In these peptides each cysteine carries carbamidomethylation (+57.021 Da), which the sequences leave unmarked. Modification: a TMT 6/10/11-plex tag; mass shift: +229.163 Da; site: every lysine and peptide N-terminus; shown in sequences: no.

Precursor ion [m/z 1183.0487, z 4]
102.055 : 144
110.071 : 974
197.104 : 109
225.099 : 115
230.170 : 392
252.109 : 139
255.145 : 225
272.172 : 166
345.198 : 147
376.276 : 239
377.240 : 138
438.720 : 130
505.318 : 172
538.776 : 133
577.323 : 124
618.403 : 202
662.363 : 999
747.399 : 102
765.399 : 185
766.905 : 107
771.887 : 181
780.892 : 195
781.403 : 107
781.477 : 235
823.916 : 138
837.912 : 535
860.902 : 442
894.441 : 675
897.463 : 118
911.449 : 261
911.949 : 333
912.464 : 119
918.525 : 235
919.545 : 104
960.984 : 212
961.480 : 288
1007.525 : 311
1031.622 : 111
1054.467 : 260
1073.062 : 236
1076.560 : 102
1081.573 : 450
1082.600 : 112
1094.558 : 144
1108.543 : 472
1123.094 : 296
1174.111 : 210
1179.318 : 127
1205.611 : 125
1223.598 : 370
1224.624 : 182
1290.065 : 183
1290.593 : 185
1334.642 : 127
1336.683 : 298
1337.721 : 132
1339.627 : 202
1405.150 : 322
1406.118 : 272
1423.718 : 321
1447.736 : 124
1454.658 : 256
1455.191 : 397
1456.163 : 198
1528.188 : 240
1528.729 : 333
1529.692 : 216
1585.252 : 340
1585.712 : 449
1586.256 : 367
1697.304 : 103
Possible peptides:
1) FAESTEISELSHNFVMVNLEDEEEPRDEDFSPDGGYIPR (prob. 99%)
Mods: only the fixed ones
Molecular formula: C203[13C]4H307N50[15N]O74S
Protein's organism: Rattus norvegicus
Measured neutral mass: 4728.166 Da
Residues whose order the peaks leave open: A2-E3, S4-T5, M16-V17, N18-D21, P25-D29, S31-D33, G34-I37, P38-R39
Fragment assignments: y2 +PR 272.17, y6 662.36, y9 +SPD 961.48, y10 +F 1108.54, y15²⁺ 860.90, y18²⁺ +EEE 1054.47, y22²⁺ 1290.07, y25²⁺ +VMV 1454.66, y26²⁺ +F 1528.19, b1 +F 377.24, b3 +AE 577.32, b5 +ST 765.40, b6 +E 894.44, b7 +I 1007.53, b8 +S 1094.56, b9 +E 1223.60, b10 +L 1336.68, b11 +S 1423.72, b12²⁺ +H 780.89, b13²⁺ +N 837.91, b14²⁺ +F 911.45, b15²⁺ +V 960.98, y2-NH3 255.15, b12-H2O²⁺ 771.89, int SH-CO 197.10, int SH 225.10, int HN 252.11, imm. E 102.06, imm. H 110.07, intact tag 230.17, b14²⁺ 13C 911.95

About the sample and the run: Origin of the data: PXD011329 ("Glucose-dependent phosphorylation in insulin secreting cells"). Sample source (organism): Rattus norvegicus. Sample conditions: strain: INS-1E; material: cell lysate; medium: Krebs-Ringer bicarbonate HEPES buffer; extract: TiO2 phosphopeptide-enriched; multiplexed conditions: high glucose 16.7 mM and low glucose 2.5 mM at 5, 30 and 60 min. Peptides were produced with trypsin as the protease. Instrument: LTQ Orbitrap Elite.